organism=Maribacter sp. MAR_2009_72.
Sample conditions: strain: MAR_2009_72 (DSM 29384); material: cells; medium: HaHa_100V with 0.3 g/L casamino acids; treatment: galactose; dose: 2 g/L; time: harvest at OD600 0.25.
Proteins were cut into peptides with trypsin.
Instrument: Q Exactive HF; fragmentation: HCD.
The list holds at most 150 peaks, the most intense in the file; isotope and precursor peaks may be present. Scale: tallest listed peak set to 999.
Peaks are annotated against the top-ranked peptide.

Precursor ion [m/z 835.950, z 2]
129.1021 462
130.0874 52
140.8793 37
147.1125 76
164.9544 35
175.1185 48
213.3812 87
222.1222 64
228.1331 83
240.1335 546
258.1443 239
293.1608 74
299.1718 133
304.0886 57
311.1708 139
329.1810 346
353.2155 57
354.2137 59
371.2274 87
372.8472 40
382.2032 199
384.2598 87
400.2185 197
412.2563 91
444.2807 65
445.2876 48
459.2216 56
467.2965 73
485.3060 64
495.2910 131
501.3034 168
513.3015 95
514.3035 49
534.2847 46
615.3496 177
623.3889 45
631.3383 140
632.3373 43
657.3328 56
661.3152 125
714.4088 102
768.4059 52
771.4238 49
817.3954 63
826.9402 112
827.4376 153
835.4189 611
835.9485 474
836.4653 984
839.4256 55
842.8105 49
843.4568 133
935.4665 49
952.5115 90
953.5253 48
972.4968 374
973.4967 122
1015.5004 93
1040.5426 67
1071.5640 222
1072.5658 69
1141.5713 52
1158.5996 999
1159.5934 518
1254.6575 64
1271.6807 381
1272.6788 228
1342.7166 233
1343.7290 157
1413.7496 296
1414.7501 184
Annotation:
m/z 147.1125: y1
m/z 444.2807: y4
m/z 501.3034: y5
m/z 615.3496: y6
m/z 714.4088: y7
m/z 843.4568: y8
m/z 972.4968: y9
m/z 1071.5640: y10
m/z 1158.5996: y11
m/z 1271.6807: y12
m/z 1342.7166: y13
m/z 1413.7496: y14
m/z 771.4238: y15²⁺
m/z 258.1443: b2
m/z 329.1810: b3
m/z 400.2185: b4
m/z 513.3015: b5
m/z 129.1021: y1-H2O
m/z 130.0874: y1-NH3
m/z 1141.5713: y11-NH3
m/z 1254.6575: y12-NH3
m/z 240.1335: b2-H2O
m/z 311.1708: b3-H2O
m/z 382.2032: b4-H2O
m/z 495.2910: b5-H2O
m/z 485.3060: a5
m/z 826.9402: prec-H2O²⁺
m/z 827.4376: prec-NH3²⁺
m/z 835.9485: prec²⁺
m/z 371.2274: internal AISV
m/z 384.2598: internal KAAI
m/z 514.3035: b5+i
m/z 973.4967: y9+i
m/z 1072.5658: y10+i
m/z 1159.5934: y11+i
m/z 1272.6788: y12+i
m/z 1343.7290: y13+i
m/z 1414.7501: y14+i
Suggested sequence: EKAAISVEEVNGPSIK 70%; else EKAALSVEEVNGPSIK 25%
Precursor neutral mass: 1669.885 Da